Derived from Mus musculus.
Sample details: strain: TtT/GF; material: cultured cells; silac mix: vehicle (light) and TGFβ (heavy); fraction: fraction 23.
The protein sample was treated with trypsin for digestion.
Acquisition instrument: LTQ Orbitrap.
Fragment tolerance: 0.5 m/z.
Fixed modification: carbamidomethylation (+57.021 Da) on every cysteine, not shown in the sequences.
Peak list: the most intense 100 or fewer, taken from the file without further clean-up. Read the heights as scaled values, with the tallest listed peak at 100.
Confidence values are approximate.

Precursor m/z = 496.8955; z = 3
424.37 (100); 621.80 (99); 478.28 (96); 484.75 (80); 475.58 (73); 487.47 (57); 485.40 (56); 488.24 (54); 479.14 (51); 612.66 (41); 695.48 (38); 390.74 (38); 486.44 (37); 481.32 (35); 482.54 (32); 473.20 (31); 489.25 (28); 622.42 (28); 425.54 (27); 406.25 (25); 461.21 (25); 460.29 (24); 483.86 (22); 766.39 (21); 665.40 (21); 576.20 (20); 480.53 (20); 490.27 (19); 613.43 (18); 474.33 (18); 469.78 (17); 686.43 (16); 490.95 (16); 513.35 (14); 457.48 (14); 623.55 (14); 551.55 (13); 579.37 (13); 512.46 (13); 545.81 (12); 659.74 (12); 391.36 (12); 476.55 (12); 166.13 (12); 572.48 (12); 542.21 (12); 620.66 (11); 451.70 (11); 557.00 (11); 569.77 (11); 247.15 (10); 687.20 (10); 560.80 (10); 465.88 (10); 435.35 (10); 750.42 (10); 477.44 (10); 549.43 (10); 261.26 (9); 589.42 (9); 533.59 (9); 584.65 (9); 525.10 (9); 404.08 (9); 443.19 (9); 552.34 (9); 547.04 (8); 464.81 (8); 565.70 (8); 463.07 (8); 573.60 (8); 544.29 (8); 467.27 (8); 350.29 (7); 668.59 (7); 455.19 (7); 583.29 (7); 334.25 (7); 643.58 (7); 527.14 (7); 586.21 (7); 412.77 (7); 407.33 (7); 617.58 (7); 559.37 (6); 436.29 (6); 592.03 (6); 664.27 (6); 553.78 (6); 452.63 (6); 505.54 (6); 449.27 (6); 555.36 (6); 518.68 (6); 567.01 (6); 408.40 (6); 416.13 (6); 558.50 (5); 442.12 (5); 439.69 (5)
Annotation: 391.36 [y3], 665.40 [y5], 766.39 [y6], 457.48 [y7^2], 621.80 [y10^2], 695.48 [y11^2], 247.15 [b2], 334.25 [b3], 576.20 [b5], 469.78 [b8^2]
Candidate: VM[+15.9949]SQNFTNCHTK[+6.0201]
How sure: 0.99
Chemical formula: C54[13C]6H95N19O21S2 | Monoisotopic mass: 1487.6593 Da | Error: +3.6 ppm | Backbone bonds with an ion: 8 of 11 | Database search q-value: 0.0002 | Protein: Ras GTPase-activating protein-binding protein 1 (G3bp1, P97855) | Residues: 65-76 | Taxon: Mus musculus | Neutral mass: 1487.665 Da | Order not fixed by the main ion series: Q4-N5, H10-K12